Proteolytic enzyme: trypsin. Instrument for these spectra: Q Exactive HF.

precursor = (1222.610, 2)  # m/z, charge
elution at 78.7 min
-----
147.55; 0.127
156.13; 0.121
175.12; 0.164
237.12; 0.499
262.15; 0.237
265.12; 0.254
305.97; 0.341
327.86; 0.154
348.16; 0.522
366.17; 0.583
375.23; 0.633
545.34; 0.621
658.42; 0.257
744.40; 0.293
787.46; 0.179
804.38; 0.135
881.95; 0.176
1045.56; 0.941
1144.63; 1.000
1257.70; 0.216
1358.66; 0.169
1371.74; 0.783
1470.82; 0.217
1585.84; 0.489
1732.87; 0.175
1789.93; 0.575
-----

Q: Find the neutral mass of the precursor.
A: Taking the proton mass 1.00728 off the m/z and then multiplying by 2 gives 2443.205 Da.

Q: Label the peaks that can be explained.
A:
y1 175.12
a2 237.12
y2 262.15
b2 265.12
b3-H2O 348.16
b3 366.17
y3 375.23
y5 545.34
y6 658.42
y7 787.46
y9 1045.56
y10 1144.63
y11 1257.70
y12 1371.74
y13 1470.82
y14 1585.84
y16 1789.93

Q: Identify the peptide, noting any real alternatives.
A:
#1 TYTMGTGFDVNIVEEELGIISR [confident, 99%]

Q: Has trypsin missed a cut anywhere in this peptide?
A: Count: 0.

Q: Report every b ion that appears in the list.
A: b2 and b3.

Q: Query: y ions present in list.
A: y1, y2, y3, y5, y6, y7, y9, y10, y11, y12, y13, y14 and y16.